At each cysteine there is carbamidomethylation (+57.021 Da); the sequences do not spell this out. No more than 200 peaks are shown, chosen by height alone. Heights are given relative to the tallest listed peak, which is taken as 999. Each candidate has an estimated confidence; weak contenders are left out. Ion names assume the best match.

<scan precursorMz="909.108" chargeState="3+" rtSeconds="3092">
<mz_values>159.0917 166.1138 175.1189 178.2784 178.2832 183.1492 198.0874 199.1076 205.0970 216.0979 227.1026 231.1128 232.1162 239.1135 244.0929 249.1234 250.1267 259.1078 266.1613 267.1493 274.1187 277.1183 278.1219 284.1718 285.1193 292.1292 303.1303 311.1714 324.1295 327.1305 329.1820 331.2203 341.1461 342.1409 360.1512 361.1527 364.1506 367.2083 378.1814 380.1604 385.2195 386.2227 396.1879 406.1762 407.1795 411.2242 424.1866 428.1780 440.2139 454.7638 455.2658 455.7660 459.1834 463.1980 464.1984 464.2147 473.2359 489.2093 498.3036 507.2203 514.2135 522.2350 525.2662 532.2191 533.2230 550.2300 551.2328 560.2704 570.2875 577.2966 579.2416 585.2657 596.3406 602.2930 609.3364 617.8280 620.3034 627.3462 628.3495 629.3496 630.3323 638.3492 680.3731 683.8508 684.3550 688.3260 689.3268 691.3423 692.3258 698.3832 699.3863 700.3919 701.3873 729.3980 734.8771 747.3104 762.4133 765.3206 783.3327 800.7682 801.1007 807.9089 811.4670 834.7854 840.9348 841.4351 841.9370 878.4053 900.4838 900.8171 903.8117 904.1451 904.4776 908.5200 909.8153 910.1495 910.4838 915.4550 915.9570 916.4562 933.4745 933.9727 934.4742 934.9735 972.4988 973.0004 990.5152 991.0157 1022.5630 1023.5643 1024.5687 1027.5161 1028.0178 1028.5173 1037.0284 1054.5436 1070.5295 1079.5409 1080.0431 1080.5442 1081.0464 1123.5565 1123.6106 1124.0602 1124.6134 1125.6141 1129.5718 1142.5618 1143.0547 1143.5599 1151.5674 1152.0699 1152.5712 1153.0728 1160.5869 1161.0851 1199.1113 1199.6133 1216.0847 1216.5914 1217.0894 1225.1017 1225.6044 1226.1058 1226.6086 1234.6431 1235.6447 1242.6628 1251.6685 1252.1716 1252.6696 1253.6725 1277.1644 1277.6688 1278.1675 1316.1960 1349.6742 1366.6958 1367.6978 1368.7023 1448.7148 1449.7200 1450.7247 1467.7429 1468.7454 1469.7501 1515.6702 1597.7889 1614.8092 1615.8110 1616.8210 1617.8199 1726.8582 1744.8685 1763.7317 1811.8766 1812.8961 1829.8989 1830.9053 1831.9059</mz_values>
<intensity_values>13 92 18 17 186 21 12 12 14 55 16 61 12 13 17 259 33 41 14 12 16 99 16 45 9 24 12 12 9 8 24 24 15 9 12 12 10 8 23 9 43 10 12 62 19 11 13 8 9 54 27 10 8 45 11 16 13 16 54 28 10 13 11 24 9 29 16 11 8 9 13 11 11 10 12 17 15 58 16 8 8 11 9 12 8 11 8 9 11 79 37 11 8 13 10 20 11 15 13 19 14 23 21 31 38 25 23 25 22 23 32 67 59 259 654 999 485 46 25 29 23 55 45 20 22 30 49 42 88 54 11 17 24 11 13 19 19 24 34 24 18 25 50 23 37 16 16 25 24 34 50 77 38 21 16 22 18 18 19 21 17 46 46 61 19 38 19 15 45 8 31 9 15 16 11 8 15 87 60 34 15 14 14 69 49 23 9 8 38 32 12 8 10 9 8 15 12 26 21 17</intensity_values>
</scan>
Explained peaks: 284.1718 = y2, 385.2195 = y3, 498.3036 = y4, 627.3462 = y5, 698.3832 = y6, 811.4670 = y7, 454.7638 = y8++, 1022.5630 = y9, 1614.8092 = y14, 807.9089 = y14++, 1829.8989 = y16, 915.4550 = y16++, 1079.5409 = y19++, 1151.5674 = y21++, 1225.1017 = y22++, 277.1183 = b2, 424.1866 = b3, 783.3327 = b7, 266.1613 = y2-H2O, 367.2083 = y3-H2O, 609.3364 = y5-H2O, 680.3731 = y6-H2O, 1811.8766 = y16-H2O, 1070.5295 = y19-H2O++, 1142.5618 = y21-H2O++, 1216.0847 = y22-H2O++, 259.1078 = b2-H2O, 406.1762 = b3-H2O, 463.1980 = b4-H2O, 550.2300 = b5-H2O, 765.3206 = b7-H2O, 878.4053 = b8-H2O, 249.1234 = a2, 396.1879 = a3, 198.0874 = SQ-H2O internal, 205.0970 = FG internal, 216.0979 = SQ internal, 239.1135 = TH internal, 244.0929 = DQ internal, 274.1187 = FGS-H2O internal, 285.1193 = SSQ-H2O internal, 292.1292 = FGS internal, 303.1303 = SSQ internal, 311.1714 = SQL-H2O internal, 329.1820 = SQL internal, 360.1512 = GSSQ internal, 411.2242 = PLAE internal, 250.1267 = a2 isotope, 278.1219 = b2 isotope, 386.2227 = y3 isotope, 407.1795 = b3-H2O isotope, 455.2658 = y8++ isotope, 455.7660 = y8++ 2nd isotope, 464.1984 = b4-H2O isotope, 551.2328 = b5-H2O isotope, 628.3495 = y5 isotope, 629.3496 = y5 2nd isotope, 699.3863 = y6 isotope, 700.3919 = y6 2nd isotope, 915.9570 = y16++ isotope, 916.4562 = y16++ 2nd isotope, 1023.5643 = y9 isotope, 1024.5687 = y9 2nd isotope, 1080.0431 = y19++ isotope, 1080.5442 = y19++ 2nd isotope, 1081.0464 = y19++ 3rd isotope, 1143.0547 = y21-H2O++ isotope, 1143.5599 = y21-H2O++ 2nd isotope, 1152.0699 = y21++ isotope, 1152.5712 = y21++ 2nd isotope, 1153.0728 = y21++ 3rd isotope, 1216.5914 = y22-H2O++ isotope, 1217.0894 = y22-H2O++ 2nd isotope, 1225.6044 = y22++ isotope, 1226.1058 = y22++ 2nd isotope, 1226.6086 = y22++ 3rd isotope, 1615.8110 = y14 isotope, 1616.8210 = y14 2nd isotope, 1617.8199 = y14 3rd isotope, 1830.9053 = y16 isotope, 1831.9059 = y16 2nd isotope
Possible peptides: {"EFFGSSQLSQFMDQANPLAELTHK": "fairly confident"}
Mods: none | Theoretical neutral mass: 2724.2854 Da | Explained intensity: 33% | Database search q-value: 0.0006

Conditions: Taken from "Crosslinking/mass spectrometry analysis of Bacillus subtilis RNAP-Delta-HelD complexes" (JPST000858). Experimental condition: organism: Bacillus subtilis; material: purified RNA polymerase complex; genotype: RNAP from helD and rpoE (delta) deletion strain; treatment: none (RNAP alone); extract: SEC-enriched crosslinked peptides; fraction: SEC fraction 6. Proteins were subjected to digestion with trypsin. Source instrument: Orbitrap Fusion Lumos.